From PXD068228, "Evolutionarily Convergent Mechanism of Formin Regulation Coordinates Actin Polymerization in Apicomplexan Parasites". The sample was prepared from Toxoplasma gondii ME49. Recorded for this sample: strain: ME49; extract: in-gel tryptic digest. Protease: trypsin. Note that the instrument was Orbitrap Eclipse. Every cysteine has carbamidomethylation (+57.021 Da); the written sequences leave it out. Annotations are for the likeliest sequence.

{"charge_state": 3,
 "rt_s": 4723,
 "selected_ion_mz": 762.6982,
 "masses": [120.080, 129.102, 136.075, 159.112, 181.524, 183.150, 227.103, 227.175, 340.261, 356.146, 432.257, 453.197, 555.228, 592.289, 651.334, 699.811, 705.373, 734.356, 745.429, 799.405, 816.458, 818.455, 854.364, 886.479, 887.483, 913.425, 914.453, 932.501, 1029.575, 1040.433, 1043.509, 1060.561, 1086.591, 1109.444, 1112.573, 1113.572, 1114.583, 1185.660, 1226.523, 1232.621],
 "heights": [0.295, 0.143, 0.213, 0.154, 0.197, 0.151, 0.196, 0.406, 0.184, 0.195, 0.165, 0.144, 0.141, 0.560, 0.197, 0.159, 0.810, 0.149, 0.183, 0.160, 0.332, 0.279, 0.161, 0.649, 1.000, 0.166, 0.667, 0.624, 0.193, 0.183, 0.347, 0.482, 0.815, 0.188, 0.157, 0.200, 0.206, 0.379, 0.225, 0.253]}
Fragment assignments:
y4: 432.257
y5: 592.289
y6: 705.373
y7: 818.455
y8: 932.501
y9: 1060.561
b9: 854.364
b11: 1040.433
b13: 1226.523
b12-H2O: 1109.444
b12-H2O++: 555.228
Peptide call: GSGVCHGAQADSVQNLLCSLGR
Estimated probability: 0.90
Mods: only the fixed ones; Chemical formula: C91H152N32O33S2; Calculated mass: 2285.0641 Da; Error: +3.8 ppm; Share of listed intensity explained: 31%; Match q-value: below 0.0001; Protein: Ubiquitin family protein (TGME49_212820, S8GH27); Protein positions: 968-989; Protein's organism: Toxoplasma gondii; Observed mass: 2285.073 Da; Residues whose order the peaks leave open: G1-Q9, A10-D11, S12-V13, S19-R22
Likely also present: RPGLLSFDPEEEDFSSAASTK (3+, m/z 761.70): y7 651.334, b8 886.479, y9 913.425, b10 1112.573